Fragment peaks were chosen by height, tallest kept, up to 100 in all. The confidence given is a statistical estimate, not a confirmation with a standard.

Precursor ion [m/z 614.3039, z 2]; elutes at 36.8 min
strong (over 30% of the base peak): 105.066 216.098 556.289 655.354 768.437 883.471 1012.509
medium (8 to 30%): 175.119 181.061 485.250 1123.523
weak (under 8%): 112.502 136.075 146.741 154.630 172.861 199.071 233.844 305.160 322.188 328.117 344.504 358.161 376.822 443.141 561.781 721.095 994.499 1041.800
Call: SQEDLVAYFR [99%]
Mods: none; Mass error: +0.1 ppm; Share of listed intensity explained: 80%; Bond coverage: 8 of 9; Observed mass: 1226.593 Da
Ion assignments: immonium Y = 136.075; y1 = 175.119; b2-NH3 = 199.071; b2 = 216.098; y2-NH3 = 305.160; y2 = 322.188; b3-NH3 = 328.117; int(EDL) = 358.161; b4-NH3 = 443.141; y3 = 485.250; y4 = 556.289; y9-H2O^2 = 561.781; y5 = 655.354; y6 = 768.437; y7 = 883.471; y8-H2O = 994.499; y8 = 1012.509

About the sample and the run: Sample: Periplaneta americana. The sample: material: brain tissue; treatment: commercial pesticide (Laxman Rekha). Peptides were produced with trypsin as the protease. Acquired on Q Exactive with HCD.